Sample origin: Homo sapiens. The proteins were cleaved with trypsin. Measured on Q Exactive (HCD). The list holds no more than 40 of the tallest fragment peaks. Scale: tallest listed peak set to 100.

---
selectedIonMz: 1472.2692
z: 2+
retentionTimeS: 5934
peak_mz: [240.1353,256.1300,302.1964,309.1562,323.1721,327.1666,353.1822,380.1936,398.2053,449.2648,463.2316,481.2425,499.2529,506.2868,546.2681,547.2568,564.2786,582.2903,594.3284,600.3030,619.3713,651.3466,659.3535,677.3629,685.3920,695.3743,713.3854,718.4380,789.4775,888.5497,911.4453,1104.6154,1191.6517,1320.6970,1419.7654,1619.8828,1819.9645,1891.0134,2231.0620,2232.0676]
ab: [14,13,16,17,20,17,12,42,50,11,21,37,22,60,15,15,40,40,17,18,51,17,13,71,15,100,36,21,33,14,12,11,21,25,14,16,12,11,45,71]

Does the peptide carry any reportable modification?
Yes. On the peptide: a heavy SILAC label on K30.

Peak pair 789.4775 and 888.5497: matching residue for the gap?
The observed gap, 99.0722, agrees with the residue mass of valine (V), 99.0684.

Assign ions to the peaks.
y2 = 302.1964; y3 = 449.2648; y4 = 506.2868; y5 = 619.3713; y6 = 718.4380; y7 = 789.4775; y8 = 888.5497; y10 = 1104.6154; y11 = 1191.6517; y12 = 1320.6970; y13 = 1419.7654; y15 = 1619.8828; y17 = 1819.9645; y18 = 1891.0134; b3 = 256.1300; b4 = 327.1666; b5 = 398.2053; b6 = 499.2529; b7 = 600.3030; b8 = 713.3854; b4-H2O = 309.1562; b5-H2O = 380.1936; b6-H2O = 481.2425; b7-H2O = 582.2903; b8-H2O = 695.3743; a8 = 685.3920; internal-PAA = 240.1353

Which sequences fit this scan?
TGPAATTLPDGAAAESLVESSEVAVIGFFK(+8.01)
Confidence: near certain, 99%

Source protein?
Protein disulfide-isomerase (P4HB, P07237), residues 133 to 162.

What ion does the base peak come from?
The peak at m/z 695.3743 is assigned to b8-H2O, which represents the first 8 residues (TGPAATTL), charge 1+ after loss of water.

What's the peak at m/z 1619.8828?
m/z 1619.8828 corresponds to y15, i.e. the last 15 residues (SLVESSEVAVIGFFK), charge 1+.

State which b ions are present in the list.
b3, b4, b5, b6, b7 and b8.